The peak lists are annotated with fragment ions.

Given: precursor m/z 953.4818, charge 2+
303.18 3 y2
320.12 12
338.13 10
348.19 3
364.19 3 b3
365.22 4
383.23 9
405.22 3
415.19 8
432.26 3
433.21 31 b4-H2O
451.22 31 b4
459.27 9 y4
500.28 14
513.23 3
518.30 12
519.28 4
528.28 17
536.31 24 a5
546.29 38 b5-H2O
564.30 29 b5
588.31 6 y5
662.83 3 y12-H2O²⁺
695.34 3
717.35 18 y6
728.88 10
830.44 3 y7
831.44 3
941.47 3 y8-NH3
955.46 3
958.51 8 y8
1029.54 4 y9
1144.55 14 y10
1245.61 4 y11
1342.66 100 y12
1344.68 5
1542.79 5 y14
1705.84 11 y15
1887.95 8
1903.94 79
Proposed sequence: LSYSLPTDAQIEEGVQR [confident, 99%]
Molecular formula: C82H132N22O30
Theoretical neutral mass: 1904.9480 Da
Precursor error: +0.6 ppm
Matched intensity: 62%
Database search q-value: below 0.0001
Source protein: Aminotransferase class I family protein (CCNA_02244, A0A0H3C9C3)
Species: Caulobacter vibrioides
Observed mass: 1904.949 Da
Order not fixed by the main ion series: L1-S2, G14-V15, Q16-R17

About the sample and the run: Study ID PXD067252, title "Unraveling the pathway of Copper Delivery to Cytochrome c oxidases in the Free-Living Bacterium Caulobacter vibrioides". Material from Caulobacter vibrioides NA1000 was analysed. Conditions of this sample: strain: NA1000; material: whole cells. The digestion used trypsin. Measurements were performed with timsTOF Pro as the instrument.